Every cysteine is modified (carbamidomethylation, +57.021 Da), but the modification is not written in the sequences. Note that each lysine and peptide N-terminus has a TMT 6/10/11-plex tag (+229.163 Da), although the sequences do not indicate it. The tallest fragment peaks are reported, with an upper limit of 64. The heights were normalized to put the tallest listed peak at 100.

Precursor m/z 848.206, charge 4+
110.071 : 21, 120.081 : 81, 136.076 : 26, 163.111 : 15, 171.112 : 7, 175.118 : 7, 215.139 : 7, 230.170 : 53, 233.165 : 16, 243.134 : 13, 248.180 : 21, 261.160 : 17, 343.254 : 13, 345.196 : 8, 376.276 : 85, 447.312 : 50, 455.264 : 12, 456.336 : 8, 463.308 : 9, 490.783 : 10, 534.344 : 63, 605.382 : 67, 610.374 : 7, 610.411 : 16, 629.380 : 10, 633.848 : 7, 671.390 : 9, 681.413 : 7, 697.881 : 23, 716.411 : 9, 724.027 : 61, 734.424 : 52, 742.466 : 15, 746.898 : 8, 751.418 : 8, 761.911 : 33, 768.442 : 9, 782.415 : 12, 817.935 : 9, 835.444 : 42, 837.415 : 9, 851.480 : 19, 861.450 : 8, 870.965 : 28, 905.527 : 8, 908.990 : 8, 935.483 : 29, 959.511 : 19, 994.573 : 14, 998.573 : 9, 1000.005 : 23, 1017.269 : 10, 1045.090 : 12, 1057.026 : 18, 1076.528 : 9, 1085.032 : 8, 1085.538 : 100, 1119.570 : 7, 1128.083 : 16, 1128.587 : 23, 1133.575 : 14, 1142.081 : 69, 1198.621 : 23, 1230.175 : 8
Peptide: DVTYEEAKQFAEENGLLFLEASAK
Reliability: 0.99
Formula: C145[13C]12H244N31[15N]3O48; Matched intensity: 69%; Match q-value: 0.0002; Observed mass: 3388.795 Da
Peak assignments: {"y1": 376.276, "y2": 447.312, "y3": 534.344, "y4": 605.382, "y5": 734.424, "y7": 994.573, "b1": 345.196, "b5": 837.415, "b8 2+": 697.881, "b9 2+": 761.911, "b10 2+": 835.444, "b11 2+": 870.965, "b12 2+": 935.483, "b13 2+": 1000.005, "b14 2+": 1057.026, "b15 2+": 1085.538, "b16 2+": 1142.081, "b17 2+": 1198.621, "y5-H2O": 716.411, "b15-H2O 2+": 1076.528, "b16-NH3 2+": 1133.575, "int GL": 171.112, "int LE-CO": 215.139, "int LF-CO": 233.165, "int LE": 243.134, "int LF": 261.160, "immonium F": 120.081, "immonium Y": 136.076, "whole tag": 230.170}

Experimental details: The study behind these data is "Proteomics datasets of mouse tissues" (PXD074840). Species sampled: Mus musculus. The sample: strain: C57BL/6N; sex: male and female mixed in TMT set. Proteolysis was carried out with trypsin. Instrument: Orbitrap Exploris 240 (fragmentation by HCD).